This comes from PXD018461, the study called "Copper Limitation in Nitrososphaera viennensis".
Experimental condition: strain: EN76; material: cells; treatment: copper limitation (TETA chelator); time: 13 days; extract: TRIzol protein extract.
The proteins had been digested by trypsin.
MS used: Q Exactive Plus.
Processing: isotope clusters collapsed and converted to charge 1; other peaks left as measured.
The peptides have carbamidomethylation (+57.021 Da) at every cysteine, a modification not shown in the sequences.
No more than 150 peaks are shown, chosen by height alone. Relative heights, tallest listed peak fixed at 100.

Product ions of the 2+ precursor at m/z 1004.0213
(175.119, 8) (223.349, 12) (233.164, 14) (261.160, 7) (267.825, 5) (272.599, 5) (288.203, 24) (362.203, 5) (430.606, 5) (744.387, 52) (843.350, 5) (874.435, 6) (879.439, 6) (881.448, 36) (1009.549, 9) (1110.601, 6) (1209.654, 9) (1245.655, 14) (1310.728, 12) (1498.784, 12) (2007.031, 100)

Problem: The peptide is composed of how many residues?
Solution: Number of residues: 17.

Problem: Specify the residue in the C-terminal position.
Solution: R (arginine).

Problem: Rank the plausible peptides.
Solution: FITFGMTVTKHPETEIR (99%)

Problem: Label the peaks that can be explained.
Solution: p 2007.031, y6 744.387, y7 881.448, y2 288.203, b11-H2O 1245.655, a2 233.164, y11 1310.728, y13 1498.784, y10 1209.654, y8 1009.549, y1 175.119, b2 261.160, y9 1110.601, b8-H2O 879.439, b3 362.203

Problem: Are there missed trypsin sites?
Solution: 1 missed: after K10.

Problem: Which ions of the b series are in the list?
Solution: b2 and b3.

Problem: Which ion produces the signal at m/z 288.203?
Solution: The identity of the m/z 288.203 peak is y2: the last 2 residues (IR), charge 1+.

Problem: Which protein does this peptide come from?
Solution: Putative 3-octaprenyl-4-hydroxybenzoate carboxy-lyase (ubiD, A0A060HGZ2), residues 154 to 170.